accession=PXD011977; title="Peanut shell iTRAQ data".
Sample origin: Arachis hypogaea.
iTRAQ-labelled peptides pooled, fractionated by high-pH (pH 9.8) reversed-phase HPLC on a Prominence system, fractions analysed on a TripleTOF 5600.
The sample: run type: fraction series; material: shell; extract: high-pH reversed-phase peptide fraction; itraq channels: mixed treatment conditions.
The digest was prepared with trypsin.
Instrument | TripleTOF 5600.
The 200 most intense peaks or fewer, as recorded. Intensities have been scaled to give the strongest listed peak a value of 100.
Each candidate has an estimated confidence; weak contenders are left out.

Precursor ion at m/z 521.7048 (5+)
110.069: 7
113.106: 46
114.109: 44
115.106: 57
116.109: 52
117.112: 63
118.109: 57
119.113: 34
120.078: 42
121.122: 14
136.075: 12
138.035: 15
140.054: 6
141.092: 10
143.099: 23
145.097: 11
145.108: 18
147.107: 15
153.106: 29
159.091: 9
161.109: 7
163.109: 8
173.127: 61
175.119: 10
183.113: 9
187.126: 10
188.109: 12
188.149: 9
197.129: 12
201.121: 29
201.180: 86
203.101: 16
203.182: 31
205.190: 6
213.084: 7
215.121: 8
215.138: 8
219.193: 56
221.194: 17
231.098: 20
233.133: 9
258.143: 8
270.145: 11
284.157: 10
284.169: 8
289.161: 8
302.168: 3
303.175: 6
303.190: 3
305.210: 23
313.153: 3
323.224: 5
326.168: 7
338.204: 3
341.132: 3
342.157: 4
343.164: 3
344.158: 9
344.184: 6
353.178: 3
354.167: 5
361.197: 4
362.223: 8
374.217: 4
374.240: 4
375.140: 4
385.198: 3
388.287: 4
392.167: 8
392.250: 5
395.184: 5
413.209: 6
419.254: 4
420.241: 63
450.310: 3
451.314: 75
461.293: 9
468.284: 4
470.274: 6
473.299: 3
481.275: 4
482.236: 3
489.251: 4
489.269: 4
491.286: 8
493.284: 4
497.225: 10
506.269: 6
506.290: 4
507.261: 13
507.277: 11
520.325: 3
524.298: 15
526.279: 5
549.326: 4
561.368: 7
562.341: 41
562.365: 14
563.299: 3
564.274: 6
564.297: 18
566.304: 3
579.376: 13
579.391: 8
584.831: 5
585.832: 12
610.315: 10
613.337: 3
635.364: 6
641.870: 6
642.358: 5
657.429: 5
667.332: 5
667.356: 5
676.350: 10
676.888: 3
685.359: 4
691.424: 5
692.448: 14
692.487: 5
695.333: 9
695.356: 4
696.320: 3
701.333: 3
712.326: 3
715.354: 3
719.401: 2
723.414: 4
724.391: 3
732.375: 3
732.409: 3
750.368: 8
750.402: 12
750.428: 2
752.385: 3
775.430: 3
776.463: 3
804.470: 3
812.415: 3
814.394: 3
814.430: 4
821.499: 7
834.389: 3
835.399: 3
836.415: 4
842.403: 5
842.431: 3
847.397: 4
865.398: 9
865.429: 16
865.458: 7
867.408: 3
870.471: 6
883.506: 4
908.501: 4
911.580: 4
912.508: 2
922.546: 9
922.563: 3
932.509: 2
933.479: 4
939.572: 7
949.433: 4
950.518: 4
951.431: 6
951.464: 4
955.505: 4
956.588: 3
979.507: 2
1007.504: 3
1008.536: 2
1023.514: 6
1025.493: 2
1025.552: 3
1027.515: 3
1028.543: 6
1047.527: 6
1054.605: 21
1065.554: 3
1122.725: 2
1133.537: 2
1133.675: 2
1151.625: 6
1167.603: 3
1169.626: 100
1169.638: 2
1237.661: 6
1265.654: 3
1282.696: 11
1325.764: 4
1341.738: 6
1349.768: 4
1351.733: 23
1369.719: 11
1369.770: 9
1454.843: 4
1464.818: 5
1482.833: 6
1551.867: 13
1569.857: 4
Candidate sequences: {"[+304.2054]-DSK[+304.2054]DDISLSITELQK[+304.2054]": "very strong"}
Calculated mass: 2603.4786 Da; Mass error: +3.5 ppm; Intensity explained: 41%; Bonds covered: 14 of 14; Observed mass: 2603.488 Da; Residues the ladder does not order: none
Assigned peaks:
tag reporter 113.106
tag reporter 114.109
tag reporter 115.106
tag reporter 116.109
tag reporter 117.112
tag reporter 118.109
tag reporter 119.113
tag reporter 121.122
cleaved tag 305.210
internal-ITE 344.184
a1 392.250
b1 420.241
y1 451.314
b3-H2O^2 461.293
b2-H2O 489.269
b2 507.277
y2-H2O 561.368
y2-NH3 562.341
y2 579.376
internal-SK[+304.2054]D 635.364
b6^2 641.870
y3 692.448
y4-NH3 804.470
y4 821.499
b11-H2O^2 883.506
a3 911.580
y5 922.546
b3 939.572
b4 1054.605
b5-H2O 1151.625
b5 1169.626
b6 1282.696
a7 1341.738
b7-H2O 1351.733
b7 1369.719
b8-H2O 1464.818
b8 1482.833
b9-H2O 1551.867
b9 1569.857